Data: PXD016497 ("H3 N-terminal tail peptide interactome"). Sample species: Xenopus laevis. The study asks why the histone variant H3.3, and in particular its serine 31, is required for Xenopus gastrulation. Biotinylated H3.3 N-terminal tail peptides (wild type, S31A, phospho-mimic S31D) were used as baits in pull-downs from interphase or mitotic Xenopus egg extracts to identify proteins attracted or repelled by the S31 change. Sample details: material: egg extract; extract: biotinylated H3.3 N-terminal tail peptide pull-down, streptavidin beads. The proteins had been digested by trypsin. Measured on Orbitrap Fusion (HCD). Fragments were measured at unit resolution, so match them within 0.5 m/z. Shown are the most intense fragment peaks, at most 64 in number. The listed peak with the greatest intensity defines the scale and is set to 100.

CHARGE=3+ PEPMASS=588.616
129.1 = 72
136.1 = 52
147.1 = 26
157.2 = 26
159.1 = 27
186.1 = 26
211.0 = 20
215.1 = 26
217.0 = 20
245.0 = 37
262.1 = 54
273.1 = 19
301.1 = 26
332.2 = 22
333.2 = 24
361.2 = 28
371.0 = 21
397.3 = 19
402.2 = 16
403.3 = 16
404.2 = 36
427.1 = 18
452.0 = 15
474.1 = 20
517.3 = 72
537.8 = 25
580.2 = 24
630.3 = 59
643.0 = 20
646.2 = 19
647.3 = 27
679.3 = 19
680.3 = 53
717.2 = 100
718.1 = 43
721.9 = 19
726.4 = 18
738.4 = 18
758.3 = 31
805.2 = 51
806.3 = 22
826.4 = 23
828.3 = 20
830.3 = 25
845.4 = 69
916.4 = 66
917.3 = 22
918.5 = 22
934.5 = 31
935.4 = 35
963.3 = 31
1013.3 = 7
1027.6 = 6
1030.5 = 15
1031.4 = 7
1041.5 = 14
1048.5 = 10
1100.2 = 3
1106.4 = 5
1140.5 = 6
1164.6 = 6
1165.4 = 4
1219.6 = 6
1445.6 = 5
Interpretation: HYTDEAIETDDLTIK (confidence 99%)
Mods: none; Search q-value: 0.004; Observed mass: 1762.826 Da; Order taken from the database: H1-Y2, T9-D11, T13-I14
Peak assignments: 147.1 y1; 361.2 y3; 474.1 y4; 805.2 y7; 934.5 y8; 301.1 b2; 402.2 b3; 517.3 b4; 646.2 b5; 717.2 b6; 830.3 b7; 129.1 y1-H2O; 1030.5 y9-NH3; 1445.6 y13-H2O; 273.1 a2; 136.1 Imm-Y; 718.1 b6 M+1; 806.3 y7 M+1; 1031.4 y9-NH3 M+1